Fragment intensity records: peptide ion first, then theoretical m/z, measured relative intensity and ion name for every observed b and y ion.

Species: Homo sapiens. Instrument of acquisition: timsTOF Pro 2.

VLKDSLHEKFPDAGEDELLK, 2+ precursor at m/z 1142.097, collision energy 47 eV
373.28	61	y3
617.35	100	y5
803.41	15	y7
922.50	15	b8
1050.59	58	b9
1086.53	16	y10
1197.66	63	b10
1361.69	36	y12
1490.74	18	y13
1627.80	18	y14

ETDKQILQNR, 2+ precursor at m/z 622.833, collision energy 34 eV
289.16	13	y2
346.12	16	b3
417.22	22	y3
474.22	17	b4
530.30	81	y4
602.28	14	b5
643.39	100	y5
715.36	37	b6
771.45	40	y6
899.54	8	y7
956.50	15	b8
1014.57	14	y8
1115.62	4	y9

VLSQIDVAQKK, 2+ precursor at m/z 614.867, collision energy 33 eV
428.25	36	b4
541.33	88	b5
573.37	54	y5
656.36	56	b6
688.40	100	y6
801.48	30	y7

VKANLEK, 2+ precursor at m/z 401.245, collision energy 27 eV
276.16	12	y2
299.21	4	b3
389.24	19	y3
413.25	3	b4
503.28	30	y4
526.33	4	b5
574.32	100	y5
655.38	3	b6
702.41	34	y6

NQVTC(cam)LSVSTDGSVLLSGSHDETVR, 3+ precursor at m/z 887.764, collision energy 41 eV
243.11	90	b2
342.18	36	b3
375.24	24	y3
443.22	75	b4
494.23	24	y9++
504.28	31	y4
550.77	51	y10++
603.26	13	b5
607.31	50	y11++
619.30	10	y5
700.36	42	y13++
716.34	26	b6
728.87	39	y14++
756.36	12	y6
786.39	54	y15++
803.37	28	b7
836.91	12	y16++
843.40	56	y7
880.43	48	y17++
900.42	11	y8
902.44	24	b8
929.96	42	y18++
973.48	87	y19++
987.45	29	y9
989.47	22	b9
1030.02	29	y20++
1090.52	54	b10
1100.53	84	y10
1110.03	51	y21++
1160.56	100	y22++
1210.09	38	y23++
1213.62	43	y11
1312.69	66	y12
1456.74	26	y14
1571.77	12	y15
1672.81	32	y16

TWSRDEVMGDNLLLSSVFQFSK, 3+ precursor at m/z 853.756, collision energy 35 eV
381.21	31	y3
509.27	36	y4
578.32	94	y10++
589.25	11	b10++
646.27	38	b11++
646.29	68	b5
656.34	38	y5
702.81	100	b12++
755.41	24	y6
759.36	33	b13++
775.34	26	b6
842.44	24	y7
843.43	53	y15++
874.41	12	b7
929.47	11	y8
1005.45	83	b8
1042.56	11	y9
1062.47	14	b9
1155.64	77	y10
1268.72	41	y11
1291.54	12	b11

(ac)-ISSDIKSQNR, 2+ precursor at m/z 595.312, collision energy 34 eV
243.13	100	b2
330.17	83	b3
445.19	62	b4
504.25	80	y4
558.28	35	b5
632.35	95	y5
686.37	13	b6
745.43	55	y6
860.46	58	y7

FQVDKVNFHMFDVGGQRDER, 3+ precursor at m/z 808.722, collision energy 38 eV
276.13	38	b2
304.16	71	y2
375.20	32	b3
419.19	27	y3
458.73	37	y8++
490.23	19	b4
589.78	9	y10++
618.32	10	b5
655.30	47	y11++
717.39	18	b6
723.83	9	y12++
760.37	44	y6
797.36	25	y13++
804.39	33	b13++
831.44	8	b7
854.39	36	y14++
903.92	27	y15++
916.46	39	y8
967.97	100	y16++
978.50	38	b8
1025.48	43	y17++
1031.49	40	y9
1061.00	9	b18++
1075.02	31	y18++
1115.56	9	b9
1125.52	35	b19++
1508.70	19	b12

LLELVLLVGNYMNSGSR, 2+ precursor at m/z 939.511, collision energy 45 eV
227.18	24	b2
356.22	75	b3
469.30	28	b4
520.25	31	y5
568.37	51	b5
651.29	24	y6
681.45	49	b6
814.35	11	y7
893.61	10	b8
928.39	70	y8
985.42	61	y9
1084.48	100	y10
1197.57	79	y11
1310.65	21	y12
1409.72	46	y13

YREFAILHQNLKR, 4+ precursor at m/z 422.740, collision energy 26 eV
398.23	83	y6++
449.21	41	b3
454.77	19	y7++
530.34	69	y4
596.28	100	b4
658.40	83	y5
667.32	56	b5
795.46	34	y6

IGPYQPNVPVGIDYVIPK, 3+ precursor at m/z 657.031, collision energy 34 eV
244.17	13	y2
357.25	14	y3
456.32	51	y4
550.82	47	y10++
559.29	12	b5
619.38	100	y5
734.41	45	y6
770.38	27	b7
869.45	40	b8
904.51	13	y8
1100.64	24	y10